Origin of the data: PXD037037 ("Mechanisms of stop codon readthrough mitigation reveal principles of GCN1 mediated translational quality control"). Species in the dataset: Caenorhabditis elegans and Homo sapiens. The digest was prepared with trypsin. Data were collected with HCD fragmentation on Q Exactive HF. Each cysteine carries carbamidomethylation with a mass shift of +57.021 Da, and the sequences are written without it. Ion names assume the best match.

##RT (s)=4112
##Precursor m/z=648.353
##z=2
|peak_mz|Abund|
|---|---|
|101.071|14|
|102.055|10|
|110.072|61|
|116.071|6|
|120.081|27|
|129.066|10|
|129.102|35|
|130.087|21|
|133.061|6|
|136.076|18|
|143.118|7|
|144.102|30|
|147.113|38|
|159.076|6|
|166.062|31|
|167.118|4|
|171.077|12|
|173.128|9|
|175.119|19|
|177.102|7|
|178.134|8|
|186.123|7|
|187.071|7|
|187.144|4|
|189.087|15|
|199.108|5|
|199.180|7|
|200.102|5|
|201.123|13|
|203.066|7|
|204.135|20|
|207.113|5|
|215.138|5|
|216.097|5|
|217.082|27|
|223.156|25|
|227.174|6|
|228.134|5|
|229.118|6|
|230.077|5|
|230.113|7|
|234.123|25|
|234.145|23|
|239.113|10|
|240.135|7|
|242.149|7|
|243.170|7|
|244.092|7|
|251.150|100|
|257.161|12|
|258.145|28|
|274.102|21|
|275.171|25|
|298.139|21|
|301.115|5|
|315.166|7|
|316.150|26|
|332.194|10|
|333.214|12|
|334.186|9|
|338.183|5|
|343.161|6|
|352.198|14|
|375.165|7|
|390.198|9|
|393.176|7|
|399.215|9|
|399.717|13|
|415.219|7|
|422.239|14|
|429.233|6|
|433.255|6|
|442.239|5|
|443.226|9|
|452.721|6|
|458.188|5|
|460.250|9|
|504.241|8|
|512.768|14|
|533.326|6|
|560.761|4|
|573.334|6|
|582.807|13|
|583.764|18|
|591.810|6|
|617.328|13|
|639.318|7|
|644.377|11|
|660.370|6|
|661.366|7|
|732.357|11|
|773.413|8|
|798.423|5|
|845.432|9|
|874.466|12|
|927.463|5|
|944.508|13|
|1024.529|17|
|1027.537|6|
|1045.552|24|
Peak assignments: 147.11 y1 +K, 275.17 y2 +Q, 390.20 y3 +D, 504.24 y4 +N, 617.33 y5 +L, 732.36 y6 +D, 845.43 y7 +I, 944.51 y8 +V, 1045.55 y9 +T, 591.81 y10^2 +H, 251.15 b2 +LH, 352.20 b3 +T, 129.10 y1-18, 130.09 y1-17, 257.16 y2-18, 258.15 y2-17, 1027.54 y9-18, 582.81 y10-18^2, 334.19 b3-18, 433.26 b4-18, 661.37 b6-18, 223.16 a2, 338.18 int(HTV), 343.16 int(DLN), 429.23 int(TVID), 458.19 int(DLND), 101.07 Imm-Q, 110.07 Imm-H
Ranking:
#1 LHTVIDLNDQK	0.99
Modifications: none; Monoisotopic mass: 1294.6881 Da; Intensity explained: 41%; Precursor neutral mass: 1294.691 Da; Residues the ladder does not order: none
Probable second peptide in the scan: TDGFTEAIQQGK, charge 2, m/z 647.82; its peaks: 204.14 y2, 217.08 b2, 274.10 b3, 332.19 y3, 460.25 y4, 573.33 y5, 644.38 y6, 773.41 y7, 874.47 y8